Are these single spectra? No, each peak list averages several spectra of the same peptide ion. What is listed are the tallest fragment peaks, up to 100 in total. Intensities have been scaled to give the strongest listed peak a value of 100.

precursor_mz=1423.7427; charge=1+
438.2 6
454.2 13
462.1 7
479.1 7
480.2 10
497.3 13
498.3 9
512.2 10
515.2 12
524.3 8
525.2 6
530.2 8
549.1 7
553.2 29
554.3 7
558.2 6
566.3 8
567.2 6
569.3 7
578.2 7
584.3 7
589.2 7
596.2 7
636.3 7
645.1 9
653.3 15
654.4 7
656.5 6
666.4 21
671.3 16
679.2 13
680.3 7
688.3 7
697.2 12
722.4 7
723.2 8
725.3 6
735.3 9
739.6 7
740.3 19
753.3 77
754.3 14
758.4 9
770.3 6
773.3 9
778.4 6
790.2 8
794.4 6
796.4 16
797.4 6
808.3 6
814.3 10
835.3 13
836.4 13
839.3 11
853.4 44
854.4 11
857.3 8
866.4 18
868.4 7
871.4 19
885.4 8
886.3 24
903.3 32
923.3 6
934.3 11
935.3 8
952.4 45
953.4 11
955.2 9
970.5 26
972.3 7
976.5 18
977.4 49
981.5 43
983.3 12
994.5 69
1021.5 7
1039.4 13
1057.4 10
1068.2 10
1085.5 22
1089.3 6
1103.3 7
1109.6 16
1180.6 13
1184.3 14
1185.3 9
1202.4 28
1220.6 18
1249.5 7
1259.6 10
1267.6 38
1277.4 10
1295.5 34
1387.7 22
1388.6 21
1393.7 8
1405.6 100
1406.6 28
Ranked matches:
#1 GVSADQISIVSYGK 99%
Modifications: none
Chemical formula: C62H102N16O22
Theoretical neutral mass: 1422.7355 Da
Share of listed intensity explained: 49%
Backbone bonds with an ion: 10 of 13
Protein: Peptidoglycan-associated lipoprotein (pal, P0A912)
Assigned peaks: 454.2 = y4 | 553.2 = y5 | 554.3 = y5 isotope | 653.3 = b7-H2O | 654.4 = b7-H2O isotope | 666.4 = y6 | 671.3 = b7 | 735.3 = y7-H2O | 740.3 = b8-H2O | 753.3 = y7 | 754.3 = y7 isotope | 758.4 = b8 | 853.4 = b9-H2O | 854.4 = b9-H2O isotope | 866.4 = y8 | 871.4 = b9 | 952.4 = b10-H2O | 953.4 = b10-H2O isotope | 970.5 = b10 | 976.5 = y9-H2O | 977.4 = y9-NH3 | 994.5 = y9 | 1039.4 = b11-H2O | 1109.6 = y10 | 1180.6 = y11 | 1220.6 = b12 | 1259.6 = b13-H2O | 1267.6 = y12 | 1405.6 = prec-H2O

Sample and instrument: Taxon: Escherichia coli. The spectra were recorded with CID fragmentation. Fragment masses are of low resolution, good to about 0.5 m/z.